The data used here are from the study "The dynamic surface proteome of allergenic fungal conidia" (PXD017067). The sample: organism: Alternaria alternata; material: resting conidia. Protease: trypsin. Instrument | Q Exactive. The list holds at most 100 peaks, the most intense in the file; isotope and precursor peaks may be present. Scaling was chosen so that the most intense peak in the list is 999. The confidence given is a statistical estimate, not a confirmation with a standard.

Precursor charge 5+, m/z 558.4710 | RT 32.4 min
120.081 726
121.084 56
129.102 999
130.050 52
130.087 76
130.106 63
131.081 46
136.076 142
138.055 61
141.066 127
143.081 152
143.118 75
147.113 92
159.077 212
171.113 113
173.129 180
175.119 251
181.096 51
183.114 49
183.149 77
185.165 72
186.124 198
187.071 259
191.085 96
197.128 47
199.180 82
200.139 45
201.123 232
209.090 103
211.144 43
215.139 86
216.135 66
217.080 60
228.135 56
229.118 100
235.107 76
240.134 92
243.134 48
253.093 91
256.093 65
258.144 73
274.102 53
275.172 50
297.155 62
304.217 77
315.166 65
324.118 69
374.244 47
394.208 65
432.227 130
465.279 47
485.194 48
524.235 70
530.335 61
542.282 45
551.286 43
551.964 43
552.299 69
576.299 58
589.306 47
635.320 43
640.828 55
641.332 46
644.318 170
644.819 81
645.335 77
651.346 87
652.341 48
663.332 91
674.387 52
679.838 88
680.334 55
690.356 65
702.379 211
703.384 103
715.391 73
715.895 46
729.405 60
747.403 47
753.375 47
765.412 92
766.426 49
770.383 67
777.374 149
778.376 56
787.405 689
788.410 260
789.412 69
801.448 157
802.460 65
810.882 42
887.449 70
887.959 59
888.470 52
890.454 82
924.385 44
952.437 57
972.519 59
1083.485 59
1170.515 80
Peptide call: ISMEDAHATVLDFAGEEGKPTGNDKR (90%)
Theoretical neutral mass: 2787.3134 Da; Intensity explained: 34%
Peak assignments:
immonium F 120.081
immonium F iso1 121.084
a2 173.129
y1 175.119
b2-18 183.114
b2 201.123
int. EGK-18 297.155
int. EGK 315.166
y7^2 394.208
y10-18^2 542.282
y10^2 551.286
y5 589.306
y12-18^2 635.320
y12^2 644.318
y12^2 iso1 644.819
y18^3 645.335
y13^2 679.838
y13^2 iso1 680.334
y6 690.356
y14^2 753.375
y7-17 770.383
y7 787.405
y7 iso1 788.410
y7 iso2 789.412
y15^2 810.882
y9 972.519